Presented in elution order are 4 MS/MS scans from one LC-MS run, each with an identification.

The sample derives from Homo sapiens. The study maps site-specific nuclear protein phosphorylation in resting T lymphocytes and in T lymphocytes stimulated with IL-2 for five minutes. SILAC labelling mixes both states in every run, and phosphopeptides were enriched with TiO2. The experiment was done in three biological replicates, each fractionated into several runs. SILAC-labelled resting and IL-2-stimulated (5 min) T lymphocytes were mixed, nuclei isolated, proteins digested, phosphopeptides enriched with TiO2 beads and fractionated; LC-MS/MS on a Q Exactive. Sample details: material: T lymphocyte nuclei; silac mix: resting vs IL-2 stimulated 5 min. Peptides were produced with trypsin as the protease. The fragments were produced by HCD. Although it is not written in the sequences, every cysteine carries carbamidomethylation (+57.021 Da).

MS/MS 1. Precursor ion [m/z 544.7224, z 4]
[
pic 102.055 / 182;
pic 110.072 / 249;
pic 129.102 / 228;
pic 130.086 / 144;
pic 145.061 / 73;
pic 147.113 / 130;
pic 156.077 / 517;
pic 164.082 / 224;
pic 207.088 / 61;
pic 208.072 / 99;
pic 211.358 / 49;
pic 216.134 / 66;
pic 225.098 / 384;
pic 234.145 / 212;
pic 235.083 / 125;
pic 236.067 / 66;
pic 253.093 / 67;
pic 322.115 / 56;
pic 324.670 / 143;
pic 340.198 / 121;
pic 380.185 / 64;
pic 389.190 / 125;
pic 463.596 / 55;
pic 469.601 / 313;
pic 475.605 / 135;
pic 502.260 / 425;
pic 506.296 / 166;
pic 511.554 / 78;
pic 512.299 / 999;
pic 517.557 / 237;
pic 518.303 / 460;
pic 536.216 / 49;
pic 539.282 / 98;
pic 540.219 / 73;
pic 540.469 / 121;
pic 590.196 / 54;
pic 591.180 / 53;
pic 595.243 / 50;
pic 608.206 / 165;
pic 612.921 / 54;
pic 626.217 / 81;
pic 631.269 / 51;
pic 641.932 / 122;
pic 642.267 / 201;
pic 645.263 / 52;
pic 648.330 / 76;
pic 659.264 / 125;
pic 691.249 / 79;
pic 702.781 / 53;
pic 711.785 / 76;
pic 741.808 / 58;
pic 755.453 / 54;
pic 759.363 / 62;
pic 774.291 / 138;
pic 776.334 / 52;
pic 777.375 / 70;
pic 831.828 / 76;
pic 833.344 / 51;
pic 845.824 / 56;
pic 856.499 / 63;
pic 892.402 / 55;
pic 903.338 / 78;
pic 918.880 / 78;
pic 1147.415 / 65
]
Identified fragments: {"147.113": "y(1)", "234.145": "y(2)", "648.330": "y(5)", "324.670": "y(5)++", "777.375": "y(6)", "389.190": "y(6)++", "892.402": "y(7)", "517.557": "y(12)+++", "833.344": "y(13)++", "918.880": "y(15)++", "612.921": "y(15)+++", "641.932": "y(16)+++", "253.093": "b(2)", "626.217": "b(6)", "129.102": "y(1)-H2O", "130.086": "y(1)-NH3", "216.134": "y(2)-H2O", "502.260": "y(4)-NH3", "759.363": "y(6)-H2O", "380.185": "y(6)-H2O++", "235.083": "b(2)-H2O", "236.067": "b(2)-NH3", "322.115": "b(3)-H2O", "608.206": "b(6)-H2O", "691.249": "b(12)-H2O++", "225.098": "a(2)", "540.219": "parent-H2O++++", "540.469": "parent-NH3++++", "145.061": "int. SG", "102.055": "Imm-E", "110.072": "Imm-H", "642.267": "y(16)+++ iso1"}
What it could be:
  N[+0.9840]HSGNDERDEEDEERESK (99%)
Protein match: PHD finger protein 6 (PHF6, Q8IWS0)
Protein positions: 328-345

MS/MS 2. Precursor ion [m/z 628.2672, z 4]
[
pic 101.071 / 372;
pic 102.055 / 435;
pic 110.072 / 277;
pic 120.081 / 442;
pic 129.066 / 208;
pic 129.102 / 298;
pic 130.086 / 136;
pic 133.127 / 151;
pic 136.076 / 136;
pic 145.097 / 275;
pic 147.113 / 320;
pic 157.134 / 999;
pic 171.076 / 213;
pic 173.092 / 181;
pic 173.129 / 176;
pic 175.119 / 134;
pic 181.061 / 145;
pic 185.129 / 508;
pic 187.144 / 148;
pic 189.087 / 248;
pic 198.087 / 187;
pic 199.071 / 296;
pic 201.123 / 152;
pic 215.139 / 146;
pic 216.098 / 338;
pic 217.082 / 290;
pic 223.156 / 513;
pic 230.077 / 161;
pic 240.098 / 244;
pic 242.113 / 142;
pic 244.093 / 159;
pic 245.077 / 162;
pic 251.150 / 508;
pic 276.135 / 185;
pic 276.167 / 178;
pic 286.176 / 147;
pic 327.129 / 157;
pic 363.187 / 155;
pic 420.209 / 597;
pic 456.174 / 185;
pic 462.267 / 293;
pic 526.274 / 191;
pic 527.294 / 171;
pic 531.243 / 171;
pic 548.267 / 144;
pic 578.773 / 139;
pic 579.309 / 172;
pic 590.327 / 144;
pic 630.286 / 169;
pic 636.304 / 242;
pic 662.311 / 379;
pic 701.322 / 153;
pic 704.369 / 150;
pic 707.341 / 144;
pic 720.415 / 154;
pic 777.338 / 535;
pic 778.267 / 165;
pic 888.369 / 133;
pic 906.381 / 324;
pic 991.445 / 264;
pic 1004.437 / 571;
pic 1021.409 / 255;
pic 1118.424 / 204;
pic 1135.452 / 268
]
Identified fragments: {"147.113": "y(1)", "363.187": "y(3)", "420.209": "y(4)", "548.267": "y(5)", "662.311": "y(6)", "777.338": "y(7)", "906.381": "y(8)", "1021.409": "y(9)", "1135.452": "y(10)", "185.129": "b(2)", "286.176": "b(3)", "129.102": "y(1)-H2O", "130.086": "y(1)-NH3", "173.092": "y(3)-H2O++", "531.243": "y(5)-NH3", "888.369": "y(8)-H2O", "1118.424": "y(10)-NH3", "157.134": "a(2)", "198.087": "int. GAS-H2O", "216.098": "int. GAS", "244.093": "int. ADG", "101.071": "Imm-Q", "102.055": "Imm-E"}
What it could be:
  ALTSADGASEEQSQNDEDNQGSEK (90%)
Protein match: Small ribosomal subunit protein mS27 (MRPS27, Q92552)
Protein positions: 289-312

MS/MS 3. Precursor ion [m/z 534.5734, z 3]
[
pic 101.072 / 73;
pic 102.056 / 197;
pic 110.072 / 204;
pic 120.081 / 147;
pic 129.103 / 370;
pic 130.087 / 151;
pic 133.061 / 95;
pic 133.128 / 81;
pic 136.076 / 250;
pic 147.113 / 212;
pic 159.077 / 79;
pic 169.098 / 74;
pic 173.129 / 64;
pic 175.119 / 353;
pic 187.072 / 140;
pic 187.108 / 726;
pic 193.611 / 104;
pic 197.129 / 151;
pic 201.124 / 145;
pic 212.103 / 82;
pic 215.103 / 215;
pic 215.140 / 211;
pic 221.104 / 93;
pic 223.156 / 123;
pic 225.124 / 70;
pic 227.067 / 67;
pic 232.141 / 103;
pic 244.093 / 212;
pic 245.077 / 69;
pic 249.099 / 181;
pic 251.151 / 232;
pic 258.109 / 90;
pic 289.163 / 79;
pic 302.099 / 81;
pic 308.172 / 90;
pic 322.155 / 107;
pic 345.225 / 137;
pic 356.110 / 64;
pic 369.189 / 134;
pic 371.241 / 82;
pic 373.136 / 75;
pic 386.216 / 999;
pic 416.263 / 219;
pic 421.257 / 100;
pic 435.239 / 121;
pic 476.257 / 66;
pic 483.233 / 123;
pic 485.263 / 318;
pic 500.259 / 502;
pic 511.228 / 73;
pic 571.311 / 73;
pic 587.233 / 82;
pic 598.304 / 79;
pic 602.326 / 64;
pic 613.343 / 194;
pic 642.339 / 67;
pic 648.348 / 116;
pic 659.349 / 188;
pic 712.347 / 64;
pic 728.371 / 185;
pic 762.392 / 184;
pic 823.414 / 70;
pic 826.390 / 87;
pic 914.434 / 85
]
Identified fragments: {"175.119": "y(1)", "289.163": "y(2)", "386.216": "y(3)", "193.611": "y(3)++", "500.259": "y(4)", "613.343": "y(5)", "728.371": "y(6)", "914.434": "y(8)", "215.103": "b(2)", "587.233": "b(5)", "369.189": "y(3)-NH3", "483.233": "y(4)-NH3", "187.108": "a(2)", "302.099": "int. GED", "373.136": "int. DQE", "101.072": "Imm-Q", "102.056": "Imm-E"}
What it could be:
  DVDQETGEDLNPNR (99%)
Protein match: ATP-dependent RNA helicase DHX8 (DHX8, Q14562)
Protein positions: 337-350

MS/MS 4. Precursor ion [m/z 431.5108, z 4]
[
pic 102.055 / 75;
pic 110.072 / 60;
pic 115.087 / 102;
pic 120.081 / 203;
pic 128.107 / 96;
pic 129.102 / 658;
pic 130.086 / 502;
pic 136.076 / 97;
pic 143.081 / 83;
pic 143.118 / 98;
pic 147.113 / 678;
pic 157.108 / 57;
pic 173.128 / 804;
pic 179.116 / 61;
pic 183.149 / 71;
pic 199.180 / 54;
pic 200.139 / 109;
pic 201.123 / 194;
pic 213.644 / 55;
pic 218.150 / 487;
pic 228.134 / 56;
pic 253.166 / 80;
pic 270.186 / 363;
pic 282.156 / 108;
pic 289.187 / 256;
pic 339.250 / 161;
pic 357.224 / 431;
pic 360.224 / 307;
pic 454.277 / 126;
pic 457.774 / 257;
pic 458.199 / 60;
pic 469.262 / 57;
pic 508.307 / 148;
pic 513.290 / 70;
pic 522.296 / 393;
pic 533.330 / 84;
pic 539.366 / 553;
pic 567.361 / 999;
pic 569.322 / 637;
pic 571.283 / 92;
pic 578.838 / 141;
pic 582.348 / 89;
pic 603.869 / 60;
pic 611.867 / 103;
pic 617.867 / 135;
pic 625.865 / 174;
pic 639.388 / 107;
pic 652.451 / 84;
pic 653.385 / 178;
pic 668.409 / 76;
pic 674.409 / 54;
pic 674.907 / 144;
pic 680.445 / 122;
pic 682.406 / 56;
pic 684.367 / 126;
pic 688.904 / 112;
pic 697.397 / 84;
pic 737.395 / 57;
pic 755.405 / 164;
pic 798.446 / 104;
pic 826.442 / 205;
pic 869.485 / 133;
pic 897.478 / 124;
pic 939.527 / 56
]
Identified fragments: {"147.113": "y(1)", "218.150": "y(2)", "289.187": "y(3)", "360.224": "y(4)", "457.774": "y(9)++", "522.296": "y(10)++", "578.838": "y(11)++", "508.307": "y(14)+++", "201.123": "b(2)", "357.224": "b(3)", "179.116": "b(3)++", "454.277": "b(4)", "567.361": "b(5)", "680.445": "b(6)", "569.322": "b(10)++", "625.865": "b(11)++", "682.406": "b(12)++", "129.102": "y(1)-H2O", "130.086": "y(1)-NH3", "200.139": "y(2)-H2O", "513.290": "y(10)-H2O++", "674.907": "y(13)-H2O++", "173.128": "a(2)", "539.366": "a(5)", "652.451": "a(6)", "115.087": "int. AA-CO", "143.081": "int. AA", "458.199": "int. EGRD", "102.055": "Imm-E"}
What it could be:
  SIRPLLEGRDLLAAAK (99%)
Protein match: ATP-dependent RNA helicase DDX18 (DDX18, Q9NVP1)
Protein positions: 209-224